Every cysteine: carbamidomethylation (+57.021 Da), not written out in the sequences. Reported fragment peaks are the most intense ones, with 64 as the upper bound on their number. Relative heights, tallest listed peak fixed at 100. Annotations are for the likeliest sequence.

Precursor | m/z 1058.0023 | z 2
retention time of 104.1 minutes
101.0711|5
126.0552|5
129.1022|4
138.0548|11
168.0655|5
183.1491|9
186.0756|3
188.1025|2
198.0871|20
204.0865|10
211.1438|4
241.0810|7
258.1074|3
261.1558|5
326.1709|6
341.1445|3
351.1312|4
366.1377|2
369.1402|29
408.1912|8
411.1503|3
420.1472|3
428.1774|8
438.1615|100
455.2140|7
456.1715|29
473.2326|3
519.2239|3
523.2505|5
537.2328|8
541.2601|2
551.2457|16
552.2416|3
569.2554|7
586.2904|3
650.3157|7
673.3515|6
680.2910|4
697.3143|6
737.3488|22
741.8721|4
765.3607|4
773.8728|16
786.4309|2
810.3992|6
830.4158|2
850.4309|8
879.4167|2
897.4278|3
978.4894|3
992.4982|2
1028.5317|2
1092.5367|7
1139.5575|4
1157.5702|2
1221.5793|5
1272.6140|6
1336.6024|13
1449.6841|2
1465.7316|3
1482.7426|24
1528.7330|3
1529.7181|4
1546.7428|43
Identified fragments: 101.07 (imm. Q), 129.10 (y1-H2O+), 183.15 (internal LP-CO), 211.14 (internal LP), 241.08 (b2+), 258.11 (internal EQ), 261.16 (y2+), 326.17 (internal PID), 341.14 (a3+), 351.13 (b3-H2O+), 369.14 (b3+), 408.19 (y3+), 428.18 (a4+), 438.16 (b4-H2O+), 455.21 (internal PIDE), 456.17 (b4+), 473.23 (y4-CH4SO+), 519.22 (y4-H2O+), 537.23 (y4+), 541.26 (a5+), 551.25 (b5-H2O+), 569.26 (b5+), 650.32 (y5+), 673.35 (y6-CH4SO+), 697.31 (internal PIDENQ), 737.35 (y6+), 741.87 (y13-CH4SO++), 765.36 (y13-NH3++), 773.87 (y13++), 786.43 (y7-CH4SO+), 830.42 (y14++), 850.43 (y7+), 978.49 (y8+), 1028.53 (y9-CH4SO+), 1092.54 (y9+), 1157.57 (y10-CH4SO+), 1221.58 (y10+), 1336.60 (y11+), 1449.68 (y12+), 1482.74 (y13-CH4SO+), 1528.73 (y13-H2O+), 1529.72 (y13-NH3+), 1546.74 (y13+)
Best hit: [Gln->pyro-Glu]-QEQSLPIDENQLSLEM[Oxidation]NK
Conf.: very high, 99%
Mods: cyclisation to pyroglutamate on the N-terminus and oxidation on M16
Molecular formula: C88H143N23O35S
Theoretical neutral mass: 2113.9838 Da
Precursor error: +3.0 ppm
Bonds covered: 15 of 17
Taxon: Mus musculus
Observed mass: 2113.990 Da
Residues the ladder does not order: Q1-E2, N17-K18

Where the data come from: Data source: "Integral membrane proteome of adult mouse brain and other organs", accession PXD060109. The analysed material came from Mus musculus. Conditions of this sample: genotype: wild type; material: intestine; extract: integral membrane fraction (carbonate-extracted); time: adult. Proteolysis was carried out with trypsin.